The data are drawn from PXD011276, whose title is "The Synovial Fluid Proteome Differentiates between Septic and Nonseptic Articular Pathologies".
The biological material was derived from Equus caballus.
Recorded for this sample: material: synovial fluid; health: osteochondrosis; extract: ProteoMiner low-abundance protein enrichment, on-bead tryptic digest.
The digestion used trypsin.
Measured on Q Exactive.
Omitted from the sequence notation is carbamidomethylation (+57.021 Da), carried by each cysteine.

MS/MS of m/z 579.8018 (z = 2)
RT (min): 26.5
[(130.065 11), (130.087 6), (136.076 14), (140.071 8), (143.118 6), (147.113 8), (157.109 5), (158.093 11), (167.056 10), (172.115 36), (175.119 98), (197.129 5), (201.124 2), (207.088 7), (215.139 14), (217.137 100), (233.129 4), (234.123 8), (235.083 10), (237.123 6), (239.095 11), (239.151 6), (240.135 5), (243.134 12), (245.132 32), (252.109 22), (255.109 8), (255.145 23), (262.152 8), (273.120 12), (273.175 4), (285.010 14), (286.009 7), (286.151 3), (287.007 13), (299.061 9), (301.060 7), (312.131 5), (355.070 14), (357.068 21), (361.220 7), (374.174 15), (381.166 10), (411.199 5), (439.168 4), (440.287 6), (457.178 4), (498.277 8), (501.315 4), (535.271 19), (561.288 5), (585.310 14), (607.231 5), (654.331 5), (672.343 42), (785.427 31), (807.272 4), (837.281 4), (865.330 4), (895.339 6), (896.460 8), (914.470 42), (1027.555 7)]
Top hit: MLELSSHVSR
Estimated confidence: confident, 99%
PTMs: none
Formula: C48H83N15O16S
Precursor error: +2.4 ppm
Explained intensity: 54%
Cleavages seen: 9 of 9
Protein match: Alpha-2-macroglobulin (A2M, F6QAD8)
Species: Equus caballus
Precursor neutral mass: 1157.589 Da
Order taken from the database: none
Assignments:
175.12,y1
262.15,y2
361.22,y3
498.28,y4
585.31,y5
672.34,y6
785.43,y7
914.47,y8
1027.56,y9
245.13,b2
374.17,b3
157.11,y1-H2O
158.09,y1-NH3
654.33,y6-H2O
896.46,y8-H2O
217.14,a2
201.12,int(LS)
215.14,int(LE-CO)
243.13,int(LE)
312.13,int(SSH)
411.20,int(SSHV)